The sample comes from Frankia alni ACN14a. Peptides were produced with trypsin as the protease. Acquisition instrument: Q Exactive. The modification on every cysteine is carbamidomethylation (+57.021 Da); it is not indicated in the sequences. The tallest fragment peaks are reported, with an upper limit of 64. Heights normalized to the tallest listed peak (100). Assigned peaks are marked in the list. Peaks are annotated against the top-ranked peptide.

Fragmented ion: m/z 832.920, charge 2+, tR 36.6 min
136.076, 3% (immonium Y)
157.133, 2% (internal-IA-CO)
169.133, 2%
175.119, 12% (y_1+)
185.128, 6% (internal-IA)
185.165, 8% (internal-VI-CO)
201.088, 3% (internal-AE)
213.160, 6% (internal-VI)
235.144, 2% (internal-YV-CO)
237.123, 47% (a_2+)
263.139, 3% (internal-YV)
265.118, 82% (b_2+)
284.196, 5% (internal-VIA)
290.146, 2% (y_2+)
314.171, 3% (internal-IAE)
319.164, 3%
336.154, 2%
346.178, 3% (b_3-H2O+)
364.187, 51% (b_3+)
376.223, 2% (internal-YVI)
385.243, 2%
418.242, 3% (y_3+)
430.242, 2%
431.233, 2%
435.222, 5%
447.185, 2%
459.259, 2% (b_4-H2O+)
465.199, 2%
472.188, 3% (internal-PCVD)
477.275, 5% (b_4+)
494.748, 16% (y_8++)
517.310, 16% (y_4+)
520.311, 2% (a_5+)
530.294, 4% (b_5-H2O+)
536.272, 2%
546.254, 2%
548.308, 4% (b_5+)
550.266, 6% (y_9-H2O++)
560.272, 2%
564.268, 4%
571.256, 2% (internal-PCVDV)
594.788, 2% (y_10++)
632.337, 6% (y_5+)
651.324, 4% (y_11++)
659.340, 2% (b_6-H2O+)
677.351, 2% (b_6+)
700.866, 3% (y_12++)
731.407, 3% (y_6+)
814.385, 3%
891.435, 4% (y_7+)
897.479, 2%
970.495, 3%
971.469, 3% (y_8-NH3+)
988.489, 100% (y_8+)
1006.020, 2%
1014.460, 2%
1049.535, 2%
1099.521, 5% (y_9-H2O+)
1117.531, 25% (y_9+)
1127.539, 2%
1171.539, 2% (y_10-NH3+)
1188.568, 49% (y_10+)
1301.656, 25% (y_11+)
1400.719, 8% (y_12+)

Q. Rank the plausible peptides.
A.
1. TYVIAEPCVDVKDR (99%)

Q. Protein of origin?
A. Ferredoxin (fdx, Q0RCS5), residues 2 to 15.

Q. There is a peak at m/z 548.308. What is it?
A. The peak at m/z 548.308 belongs to b_5+, i.e. the first 5 residues (TYVIA), charge 1+.

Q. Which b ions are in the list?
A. b2, b3, b4, b5 and b6.